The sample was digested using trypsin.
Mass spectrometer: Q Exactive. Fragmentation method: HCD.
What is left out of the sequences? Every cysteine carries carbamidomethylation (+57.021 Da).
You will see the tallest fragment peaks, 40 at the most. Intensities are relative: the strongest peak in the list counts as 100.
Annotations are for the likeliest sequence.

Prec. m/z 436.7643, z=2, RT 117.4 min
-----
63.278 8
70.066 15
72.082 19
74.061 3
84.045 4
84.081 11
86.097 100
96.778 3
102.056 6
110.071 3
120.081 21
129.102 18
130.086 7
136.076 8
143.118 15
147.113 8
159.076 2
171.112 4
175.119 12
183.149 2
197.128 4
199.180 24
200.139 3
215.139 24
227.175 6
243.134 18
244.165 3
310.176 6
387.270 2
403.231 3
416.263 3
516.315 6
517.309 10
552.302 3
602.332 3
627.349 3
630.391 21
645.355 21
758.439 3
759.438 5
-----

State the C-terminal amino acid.
Arginine [R].

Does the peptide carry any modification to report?
No, there is none to report.

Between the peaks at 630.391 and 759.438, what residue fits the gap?
Gap: 129.047 | Match: glutamate (E) | Residue mass: 129.043

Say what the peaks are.
175.119 y1 +R; 416.263 y3 +LQ; 517.309 y4 +T; 630.391 y5 +L; 759.438 y6 +E; 243.134 b2 +LE; 215.139 a2; 74.061 T immonium; 84.045 E-18 immonium; 86.097 L/I immonium; 102.056 E immonium

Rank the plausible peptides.
LELTLQR (prob. 0.99)